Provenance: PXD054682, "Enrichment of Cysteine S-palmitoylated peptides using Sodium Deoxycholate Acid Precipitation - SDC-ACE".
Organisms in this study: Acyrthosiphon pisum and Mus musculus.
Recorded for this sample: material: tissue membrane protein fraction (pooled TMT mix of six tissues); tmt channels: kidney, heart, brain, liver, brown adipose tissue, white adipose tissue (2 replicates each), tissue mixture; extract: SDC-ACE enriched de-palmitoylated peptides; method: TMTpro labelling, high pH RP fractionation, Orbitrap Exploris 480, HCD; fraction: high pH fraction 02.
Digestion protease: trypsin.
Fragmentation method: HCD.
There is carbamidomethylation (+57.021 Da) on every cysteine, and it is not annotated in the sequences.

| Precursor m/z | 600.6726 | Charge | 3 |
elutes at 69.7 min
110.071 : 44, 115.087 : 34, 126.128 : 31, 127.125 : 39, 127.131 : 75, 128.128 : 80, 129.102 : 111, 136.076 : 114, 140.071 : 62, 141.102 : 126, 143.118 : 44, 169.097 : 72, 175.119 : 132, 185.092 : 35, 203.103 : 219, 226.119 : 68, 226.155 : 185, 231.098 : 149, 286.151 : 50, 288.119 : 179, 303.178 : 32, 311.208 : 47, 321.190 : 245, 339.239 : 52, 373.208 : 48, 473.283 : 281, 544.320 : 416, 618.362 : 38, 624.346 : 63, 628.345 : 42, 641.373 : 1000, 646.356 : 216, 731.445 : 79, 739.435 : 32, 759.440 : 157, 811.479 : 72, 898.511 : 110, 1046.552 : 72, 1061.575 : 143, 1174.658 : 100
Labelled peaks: y1 175.12, y2 303.18, y4 473.28, y5 544.32, y6 641.37, y6²⁺ 321.19, y8 811.48, y9 898.51, y10 1061.58, y11 1174.66, b2 231.10, b3 288.12, b7 739.44, b10 1046.55, y2-NH3 286.15, y6-NH3 624.35, a2 203.10, int. PA-CO 141.10, int. PA 169.10, int. PAG 226.12, int. PK 226.16, int. LPK 339.24, int. PKLYSG 646.36, imm(Y) 136.08
Candidate peptides:
#1 TEGLPKLYSGLPAGIQR, very high, 99%
Mods: none | Calculated monoisotopic mass: 1798.9941 Da | Intensity explained: 81% | Backbone bonds with an ion: 12 of 16 | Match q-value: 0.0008 | Species: Mus musculus | Order not shown by the fragments: T1-E2, L4-K6, G14-I15